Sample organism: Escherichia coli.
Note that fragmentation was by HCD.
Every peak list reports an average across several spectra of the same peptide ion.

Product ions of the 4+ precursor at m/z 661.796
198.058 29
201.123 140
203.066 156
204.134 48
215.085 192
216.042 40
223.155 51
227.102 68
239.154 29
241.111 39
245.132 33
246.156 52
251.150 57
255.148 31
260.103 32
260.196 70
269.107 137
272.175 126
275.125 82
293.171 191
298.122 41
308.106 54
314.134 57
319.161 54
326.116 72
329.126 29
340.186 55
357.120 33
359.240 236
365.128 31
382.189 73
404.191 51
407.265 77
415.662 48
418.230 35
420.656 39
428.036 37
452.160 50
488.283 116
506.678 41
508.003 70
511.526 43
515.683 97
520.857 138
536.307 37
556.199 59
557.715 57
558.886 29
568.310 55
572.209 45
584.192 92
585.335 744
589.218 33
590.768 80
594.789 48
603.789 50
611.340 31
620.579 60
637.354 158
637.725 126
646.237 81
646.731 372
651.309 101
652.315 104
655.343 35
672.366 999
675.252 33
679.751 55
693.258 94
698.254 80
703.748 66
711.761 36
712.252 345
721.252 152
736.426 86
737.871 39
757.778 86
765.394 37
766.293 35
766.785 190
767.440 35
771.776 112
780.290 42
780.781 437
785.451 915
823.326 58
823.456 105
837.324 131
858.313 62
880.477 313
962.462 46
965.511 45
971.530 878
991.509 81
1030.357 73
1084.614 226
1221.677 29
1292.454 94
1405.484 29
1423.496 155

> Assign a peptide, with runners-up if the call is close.
1) SDEDHHHGDFN[Deamidated]MHLWLSPEIAR: high, 99%

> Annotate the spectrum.
672.366: y6, 785.451: y7, 971.530: y8, 585.335: y5, 780.781: b13^2+, 646.731: b11^2+, 712.252: b12^2+, 359.240: y3, 1084.614: y9, 293.171: y5^2+, 203.066: b2, 1423.496: b12, 721.252: b6, 201.123: int(LS), 520.857: b13^3+, 269.107: int(MH), 837.324: b14^2+, 637.725: b11-18^2+, 488.283: y4, 771.776: b13-18^2+, 515.683: b9^2+, 693.258: a6, 1292.454: b11, 584.192: b5, 275.125: int(HH), 382.189: int(MHL), 1030.357: b9, 227.102: int(PE), 858.313: b7, 620.579: b15^3+, 556.199: a5, 314.134: int(SPE), 251.150: int(HL), 340.186: int(PEI), 568.310: y5-17, 246.156: y2, 223.155: int(HL-28), 962.462: y16^2+, 506.678: b9-18^2+, 241.111: int(MH-28), 420.656: b7-18^2+, 767.440: y7-18, 655.343: y6-17, 589.218: b10^2+, 611.340: y10^2+, 1405.484: b12-18, 1221.677: y10